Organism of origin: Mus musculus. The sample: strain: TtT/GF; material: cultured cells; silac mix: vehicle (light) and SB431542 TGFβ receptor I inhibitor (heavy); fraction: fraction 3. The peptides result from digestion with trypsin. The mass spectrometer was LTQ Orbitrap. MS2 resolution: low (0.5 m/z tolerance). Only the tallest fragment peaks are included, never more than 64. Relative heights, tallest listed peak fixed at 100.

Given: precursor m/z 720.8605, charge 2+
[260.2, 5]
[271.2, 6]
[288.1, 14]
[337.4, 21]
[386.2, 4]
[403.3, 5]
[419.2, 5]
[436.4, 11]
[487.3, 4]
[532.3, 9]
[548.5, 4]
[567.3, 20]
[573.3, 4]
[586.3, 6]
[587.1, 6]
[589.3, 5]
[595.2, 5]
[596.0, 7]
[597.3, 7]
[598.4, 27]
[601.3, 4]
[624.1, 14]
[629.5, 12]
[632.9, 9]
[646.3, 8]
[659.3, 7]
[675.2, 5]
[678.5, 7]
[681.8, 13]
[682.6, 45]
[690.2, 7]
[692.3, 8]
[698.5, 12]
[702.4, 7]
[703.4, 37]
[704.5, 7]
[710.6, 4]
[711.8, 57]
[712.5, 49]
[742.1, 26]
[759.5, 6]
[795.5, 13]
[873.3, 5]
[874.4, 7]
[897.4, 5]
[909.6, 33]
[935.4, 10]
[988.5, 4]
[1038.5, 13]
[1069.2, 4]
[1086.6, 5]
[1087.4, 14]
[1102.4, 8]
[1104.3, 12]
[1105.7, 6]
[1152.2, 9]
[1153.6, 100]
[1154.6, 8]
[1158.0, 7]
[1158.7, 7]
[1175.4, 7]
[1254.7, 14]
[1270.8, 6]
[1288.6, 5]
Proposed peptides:
1. WTDENIDMVALK(+6) [99%]
PTMs: a heavy SILAC label on K12
Monoisotopic mass: 1439.7062 Da
Intensity explained: 55%
Cleavages seen: 11 of 11
Protein: Cytoplasmic dynein 1 heavy chain 1 (Dync1h1, Q9JHU4)
Location: 2843-2854
Peak labels: 337.4 is y3; 436.4 is y4; 567.3 is y5; 682.6 is y6; 795.5 is y7; 909.6 is y8; 1038.5 is y9; 1153.6 is y10; 1254.7 is y11; 288.1 is b2; 403.3 is b3; 532.3 is b4; 646.3 is b5; 759.5 is b6; 874.4 is b7; 1104.3 is b9; 1175.4 is b10; 1288.6 is b11; 629.5 is b5-NH3; 988.5 is b8-NH3; 1086.6 is b9-H2O; 1087.4 is b9-NH3; 1158.7 is b10-NH3; 260.2 is a2; 711.8 is precursor-H2O++; 1154.6 is y10 13C